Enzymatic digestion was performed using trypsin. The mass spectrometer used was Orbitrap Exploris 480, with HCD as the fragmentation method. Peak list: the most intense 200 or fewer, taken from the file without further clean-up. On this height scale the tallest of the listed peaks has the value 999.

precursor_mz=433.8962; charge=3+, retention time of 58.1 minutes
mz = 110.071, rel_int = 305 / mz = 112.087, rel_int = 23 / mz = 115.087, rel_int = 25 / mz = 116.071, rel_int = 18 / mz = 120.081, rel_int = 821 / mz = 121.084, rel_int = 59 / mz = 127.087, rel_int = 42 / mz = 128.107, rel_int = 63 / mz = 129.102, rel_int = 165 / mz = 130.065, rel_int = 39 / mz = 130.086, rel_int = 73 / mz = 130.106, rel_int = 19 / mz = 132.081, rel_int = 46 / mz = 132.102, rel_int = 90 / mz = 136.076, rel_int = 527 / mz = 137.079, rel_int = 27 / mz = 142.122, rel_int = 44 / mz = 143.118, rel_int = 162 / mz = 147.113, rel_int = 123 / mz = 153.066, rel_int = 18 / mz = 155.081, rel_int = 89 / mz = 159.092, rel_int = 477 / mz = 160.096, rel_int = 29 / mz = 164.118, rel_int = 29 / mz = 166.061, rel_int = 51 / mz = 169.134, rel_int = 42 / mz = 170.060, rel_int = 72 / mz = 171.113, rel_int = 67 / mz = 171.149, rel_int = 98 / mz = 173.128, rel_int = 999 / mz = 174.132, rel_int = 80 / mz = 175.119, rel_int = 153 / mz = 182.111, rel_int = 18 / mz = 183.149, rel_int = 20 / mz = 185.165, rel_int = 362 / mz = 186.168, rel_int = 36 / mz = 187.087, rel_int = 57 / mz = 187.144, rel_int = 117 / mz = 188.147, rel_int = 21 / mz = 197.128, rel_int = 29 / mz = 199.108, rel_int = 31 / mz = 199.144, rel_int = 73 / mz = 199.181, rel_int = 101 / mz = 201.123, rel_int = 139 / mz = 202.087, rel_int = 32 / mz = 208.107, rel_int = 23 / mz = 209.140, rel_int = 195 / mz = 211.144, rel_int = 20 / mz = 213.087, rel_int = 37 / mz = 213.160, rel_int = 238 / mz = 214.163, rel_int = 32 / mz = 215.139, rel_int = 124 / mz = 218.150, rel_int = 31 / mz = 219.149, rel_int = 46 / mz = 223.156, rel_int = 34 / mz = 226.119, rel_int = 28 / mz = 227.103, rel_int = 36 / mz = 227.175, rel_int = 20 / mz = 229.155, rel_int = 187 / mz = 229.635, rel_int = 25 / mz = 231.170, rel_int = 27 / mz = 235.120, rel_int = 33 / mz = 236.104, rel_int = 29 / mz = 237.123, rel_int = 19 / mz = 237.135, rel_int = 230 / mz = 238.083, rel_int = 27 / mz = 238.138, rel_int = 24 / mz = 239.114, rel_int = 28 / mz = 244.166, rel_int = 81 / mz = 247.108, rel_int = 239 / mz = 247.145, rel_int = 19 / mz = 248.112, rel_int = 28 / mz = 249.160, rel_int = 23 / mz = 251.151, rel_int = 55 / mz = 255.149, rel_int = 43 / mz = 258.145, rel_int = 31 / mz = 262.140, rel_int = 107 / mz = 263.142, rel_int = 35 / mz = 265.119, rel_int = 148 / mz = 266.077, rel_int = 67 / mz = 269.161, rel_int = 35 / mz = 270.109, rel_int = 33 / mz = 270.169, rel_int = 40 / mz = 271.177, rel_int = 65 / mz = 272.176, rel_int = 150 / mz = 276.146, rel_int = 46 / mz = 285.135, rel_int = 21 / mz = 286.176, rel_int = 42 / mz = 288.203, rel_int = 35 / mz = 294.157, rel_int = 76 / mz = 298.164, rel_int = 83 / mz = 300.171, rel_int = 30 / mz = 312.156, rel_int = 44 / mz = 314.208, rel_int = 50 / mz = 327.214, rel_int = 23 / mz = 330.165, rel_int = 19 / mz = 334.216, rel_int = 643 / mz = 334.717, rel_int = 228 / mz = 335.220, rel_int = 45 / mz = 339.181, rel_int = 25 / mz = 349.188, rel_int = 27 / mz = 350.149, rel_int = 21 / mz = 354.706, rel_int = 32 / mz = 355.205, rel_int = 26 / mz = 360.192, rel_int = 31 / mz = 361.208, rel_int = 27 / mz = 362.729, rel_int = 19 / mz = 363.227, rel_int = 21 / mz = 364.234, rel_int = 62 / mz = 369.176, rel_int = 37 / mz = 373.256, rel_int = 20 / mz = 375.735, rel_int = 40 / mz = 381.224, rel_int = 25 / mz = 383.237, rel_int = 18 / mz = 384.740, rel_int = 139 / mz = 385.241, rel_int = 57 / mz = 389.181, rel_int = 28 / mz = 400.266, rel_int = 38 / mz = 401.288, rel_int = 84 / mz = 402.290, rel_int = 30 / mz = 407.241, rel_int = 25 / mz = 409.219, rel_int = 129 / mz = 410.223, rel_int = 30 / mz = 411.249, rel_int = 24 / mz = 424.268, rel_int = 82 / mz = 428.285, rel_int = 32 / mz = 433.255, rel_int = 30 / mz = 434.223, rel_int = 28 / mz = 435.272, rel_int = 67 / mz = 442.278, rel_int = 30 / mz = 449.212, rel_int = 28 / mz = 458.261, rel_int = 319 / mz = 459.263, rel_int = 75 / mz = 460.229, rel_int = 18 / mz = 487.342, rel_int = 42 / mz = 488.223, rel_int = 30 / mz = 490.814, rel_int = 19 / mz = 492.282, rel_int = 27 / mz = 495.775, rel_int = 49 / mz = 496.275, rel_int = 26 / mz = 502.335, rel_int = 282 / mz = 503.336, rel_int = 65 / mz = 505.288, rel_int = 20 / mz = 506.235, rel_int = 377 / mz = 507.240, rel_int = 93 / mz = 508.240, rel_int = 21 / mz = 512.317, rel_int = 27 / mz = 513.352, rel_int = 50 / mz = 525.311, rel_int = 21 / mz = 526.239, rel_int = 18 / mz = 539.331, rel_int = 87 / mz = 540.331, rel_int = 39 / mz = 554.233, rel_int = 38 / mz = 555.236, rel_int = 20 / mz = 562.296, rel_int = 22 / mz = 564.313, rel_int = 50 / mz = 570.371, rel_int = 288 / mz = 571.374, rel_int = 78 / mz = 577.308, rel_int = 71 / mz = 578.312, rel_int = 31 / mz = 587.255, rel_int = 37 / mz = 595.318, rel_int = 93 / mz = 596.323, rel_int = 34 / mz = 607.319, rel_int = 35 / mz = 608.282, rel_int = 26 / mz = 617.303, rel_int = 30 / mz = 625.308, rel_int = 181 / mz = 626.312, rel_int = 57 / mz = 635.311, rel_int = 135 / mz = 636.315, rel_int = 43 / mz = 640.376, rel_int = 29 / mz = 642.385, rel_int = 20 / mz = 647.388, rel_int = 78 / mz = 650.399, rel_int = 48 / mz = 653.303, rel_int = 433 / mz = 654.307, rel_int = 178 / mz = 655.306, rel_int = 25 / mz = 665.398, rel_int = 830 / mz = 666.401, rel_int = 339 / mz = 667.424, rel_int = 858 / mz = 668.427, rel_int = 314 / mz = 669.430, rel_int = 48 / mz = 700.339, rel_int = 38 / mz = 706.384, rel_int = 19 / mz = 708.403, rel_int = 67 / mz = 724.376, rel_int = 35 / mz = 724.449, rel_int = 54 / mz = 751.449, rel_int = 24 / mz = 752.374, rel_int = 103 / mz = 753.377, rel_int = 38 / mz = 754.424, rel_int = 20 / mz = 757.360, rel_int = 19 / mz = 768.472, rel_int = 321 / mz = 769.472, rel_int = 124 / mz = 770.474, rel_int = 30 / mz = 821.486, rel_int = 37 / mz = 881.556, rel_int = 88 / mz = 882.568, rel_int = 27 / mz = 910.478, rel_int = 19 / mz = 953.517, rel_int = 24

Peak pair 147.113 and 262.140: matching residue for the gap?
That is a gap of 115.027, so it matches aspartate (D) (residue mass 115.027).

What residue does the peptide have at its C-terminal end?
K = lysine.

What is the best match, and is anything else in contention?
- EYWIIHPVDK, almost certain, 99%

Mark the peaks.
136.076 = imm Y, 159.092 = imm W, 458.261 = y4, 110.071 = imm H, 129.102 = y1-18, 265.119 = a2, 147.113 = y1, 262.140 = y2, 595.318 = y5, 298.164 = y5^2, 459.263 = y4 isotope, 130.086 = y1-17, 577.308 = y5-18, 708.403 = y6, 495.775 = y8-17^2, 821.486 = y7, 263.142 = y2 isotope, 596.323 = y5 isotope, 354.706 = y6^2, 578.312 = y5-18 isotope, 160.096 = imm W isotope, 361.208 = y3, 137.079 = imm Y isotope, 355.205 = y6^2 isotope, 496.275 = y8-17^2 isotope, 229.635 = y4^2, 411.249 = y7^2, 130.106 = y1-18 isotope
Probable co-eluting peptide: HVGPDFVVITPGIRPK (4+), giving 237.135 = b2, 244.166 = y2, 294.157 = b3, 400.266 = y3, 506.235 = b5, 513.352 = y4, 570.371 = y5, 653.303 = b6, 667.424 = y6, 752.374 = b7, 768.472 = y7, 881.556 = y8